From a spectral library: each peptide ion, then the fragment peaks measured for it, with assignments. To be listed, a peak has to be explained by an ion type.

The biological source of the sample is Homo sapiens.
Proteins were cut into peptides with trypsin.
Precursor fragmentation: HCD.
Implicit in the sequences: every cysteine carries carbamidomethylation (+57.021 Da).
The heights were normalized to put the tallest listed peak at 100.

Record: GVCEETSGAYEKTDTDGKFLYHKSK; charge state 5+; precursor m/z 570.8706
216.13   23 y2-H2O+
234.14   73 y2+
362.23   32 y3+
461.76   26 y7++
499.30   78 y4+
554.32   73 y9++
653.99   39 y16+++
662.35   88 y5+
696.68   79 y18+++
759.38   25 y20+++
770.38   76 y13++
775.44   69 y6+
834.43   81 y14++
889.97   23 y15-H2O++
922.51   100 y7+
Confidence: 0.99